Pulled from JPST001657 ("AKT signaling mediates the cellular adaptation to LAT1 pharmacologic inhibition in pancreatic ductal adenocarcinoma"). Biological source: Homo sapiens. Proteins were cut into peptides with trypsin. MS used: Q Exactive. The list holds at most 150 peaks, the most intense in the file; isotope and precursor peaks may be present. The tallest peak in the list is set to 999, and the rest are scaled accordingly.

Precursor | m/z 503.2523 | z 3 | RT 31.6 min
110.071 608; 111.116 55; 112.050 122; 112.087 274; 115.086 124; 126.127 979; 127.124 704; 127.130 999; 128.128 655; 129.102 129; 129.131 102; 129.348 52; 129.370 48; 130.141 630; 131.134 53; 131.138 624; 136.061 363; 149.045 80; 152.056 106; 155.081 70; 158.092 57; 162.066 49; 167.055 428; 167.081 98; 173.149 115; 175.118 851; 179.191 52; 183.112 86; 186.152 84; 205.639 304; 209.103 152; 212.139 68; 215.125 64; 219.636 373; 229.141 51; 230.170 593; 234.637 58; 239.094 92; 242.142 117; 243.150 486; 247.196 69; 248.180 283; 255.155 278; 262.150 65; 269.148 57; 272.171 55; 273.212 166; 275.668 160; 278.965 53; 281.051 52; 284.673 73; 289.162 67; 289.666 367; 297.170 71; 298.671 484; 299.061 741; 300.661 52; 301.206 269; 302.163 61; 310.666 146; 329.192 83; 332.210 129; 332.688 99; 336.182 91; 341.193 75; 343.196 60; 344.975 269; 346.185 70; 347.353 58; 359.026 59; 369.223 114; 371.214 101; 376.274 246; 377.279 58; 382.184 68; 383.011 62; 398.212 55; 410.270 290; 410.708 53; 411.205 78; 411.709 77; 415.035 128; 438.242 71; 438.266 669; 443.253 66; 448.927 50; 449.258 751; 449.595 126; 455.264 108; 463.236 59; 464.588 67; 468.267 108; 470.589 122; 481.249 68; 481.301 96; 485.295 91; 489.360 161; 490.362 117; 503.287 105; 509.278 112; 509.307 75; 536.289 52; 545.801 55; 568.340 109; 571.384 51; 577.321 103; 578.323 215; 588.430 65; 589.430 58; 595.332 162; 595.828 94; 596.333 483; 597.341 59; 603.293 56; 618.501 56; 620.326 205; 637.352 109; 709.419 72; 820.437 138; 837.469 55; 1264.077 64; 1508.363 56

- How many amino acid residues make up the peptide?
  It contains 11 residues.

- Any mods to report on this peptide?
  Yes - a TMT 6/10/11-plex tag on the N-terminus, oxidation on M6 and phosphorylation on S7.

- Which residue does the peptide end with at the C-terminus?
  R = arginine.

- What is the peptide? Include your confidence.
  (tmt)-AHASLM(ox)S(ph)PGRR
Certainty: confident

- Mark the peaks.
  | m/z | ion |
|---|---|
| 175.118 | y_1 |
| 485.295 | y_4 |
| 243.150 | y_4^2+ |
| 301.206 | b_1 |
| 438.266 | b_2 |
| 219.636 | b_2^2+ |
| 509.307 | b_3 |
| 255.155 | b_3^2+ |
| 596.333 | b_4 |
| 298.671 | b_4^2+ |
| 709.419 | b_5 |
| 158.092 | y_1-17 |
| 371.214 | y_3-17 |
| 468.267 | y_4-17 |
| 234.637 | y_4-17^2+ |
| 578.323 | b_4-18 |
| 289.666 | b_4-18^2+ |
| 463.236 | b_7-98^2+ |
| 273.212 | a_1 |
| 410.270 | a_2 |
| 568.340 | a_4 |
| 470.589 | parent-98^3+ |
| 110.071 | imm H |
| 112.087 | imm R-17 |
| 230.170 | tag ion |
| 126.127 | reporter |
| 127.124 | reporter |
| 127.130 | reporter |
| 128.128 | reporter |
| 129.131 | reporter |
| 130.141 | reporter |
| 131.134 | reporter |
| 131.138 | reporter |
| 597.341 | b_4 M+1 |

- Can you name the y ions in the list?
  y1 and y4.